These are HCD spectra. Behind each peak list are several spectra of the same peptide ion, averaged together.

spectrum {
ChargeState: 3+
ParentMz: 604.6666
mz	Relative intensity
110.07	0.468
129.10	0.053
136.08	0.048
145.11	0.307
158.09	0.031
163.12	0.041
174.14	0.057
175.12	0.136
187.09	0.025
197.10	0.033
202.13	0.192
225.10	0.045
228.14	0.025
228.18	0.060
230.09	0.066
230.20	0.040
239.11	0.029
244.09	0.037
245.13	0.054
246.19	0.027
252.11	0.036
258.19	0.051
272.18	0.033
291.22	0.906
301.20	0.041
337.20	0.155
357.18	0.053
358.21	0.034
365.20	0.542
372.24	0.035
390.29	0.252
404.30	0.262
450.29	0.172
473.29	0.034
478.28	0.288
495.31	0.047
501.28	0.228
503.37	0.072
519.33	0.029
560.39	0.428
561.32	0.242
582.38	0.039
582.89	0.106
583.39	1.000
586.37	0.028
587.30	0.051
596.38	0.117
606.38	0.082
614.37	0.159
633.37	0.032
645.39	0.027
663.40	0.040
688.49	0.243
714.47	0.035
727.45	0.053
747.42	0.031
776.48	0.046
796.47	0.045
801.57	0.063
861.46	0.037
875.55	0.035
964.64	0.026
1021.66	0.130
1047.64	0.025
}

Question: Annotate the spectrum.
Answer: 291.22 [y1+ +K(+144.10)], 404.30 [y2+ +I], 519.33 [y3+ +D], 633.37 [y4+ +N], 747.42 [y5+ +N], 861.46 [y6+ +N], 258.19 [b1+ +(+144.10)-L], 372.24 [b2+ +N], 501.28 [b3+ +E], 614.37 [b4+ +L], 727.45 [b5+ +L], 796.47 [b6-H2O+], 230.20 [a1+], 473.29 [a3+], 586.37 [a4+], 357.18 [int NEL], 110.07 [imm(H)], 145.11 [cleaved tag]

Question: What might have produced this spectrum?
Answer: (+144.10)-LNELLSHNNNDIK(+144.10) (0.99)

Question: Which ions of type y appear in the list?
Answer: y1, y2, y3, y4, y5 and y6.

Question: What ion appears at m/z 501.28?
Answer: The annotation at m/z 501.28 is b3+, which stands for the first 3 residues (LNE), charge 1+.